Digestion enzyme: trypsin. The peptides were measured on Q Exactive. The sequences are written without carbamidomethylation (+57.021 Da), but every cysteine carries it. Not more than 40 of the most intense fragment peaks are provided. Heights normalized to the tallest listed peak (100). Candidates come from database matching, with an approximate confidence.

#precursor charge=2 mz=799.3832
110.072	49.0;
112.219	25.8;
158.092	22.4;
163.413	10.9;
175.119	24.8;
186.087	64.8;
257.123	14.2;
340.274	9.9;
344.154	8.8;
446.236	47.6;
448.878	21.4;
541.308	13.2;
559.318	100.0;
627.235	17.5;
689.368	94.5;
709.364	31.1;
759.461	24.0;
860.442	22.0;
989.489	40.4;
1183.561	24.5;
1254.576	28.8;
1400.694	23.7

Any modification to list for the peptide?
Modifications to report: none.

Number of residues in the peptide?
Length: 16 residues.

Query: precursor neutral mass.
Subtract 1.00728 from the m/z and multiply the result by 2: 1596.752 Da.

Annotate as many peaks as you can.
ion	m/z
y1 +R	175.119
y4 +PSS	446.236
y5 +I	559.318
y8 +SVD	860.442
y9 +E	989.489
y11 +GH	1183.561
b2 +NA	186.087
b3 +A	257.123
b4 +S	344.154
y5-H2O	541.308
a2	158.092
imm. H	110.072

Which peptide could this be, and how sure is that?
NAASAGHESVDIPSSR
Probability correct: 99%

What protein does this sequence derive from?
Small ribosomal subunit protein uS8 (rpsH, S6A259, Treponema pedis), residues 7 to 22.

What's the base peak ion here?
mz=559.318; ion=y5; description=the last 5 residues (IPSSR), charge 1+

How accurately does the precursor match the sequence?
The theoretical m/z is 799.3819, which gives an error of +1.6 ppm.

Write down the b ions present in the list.
b2, b3 and b4.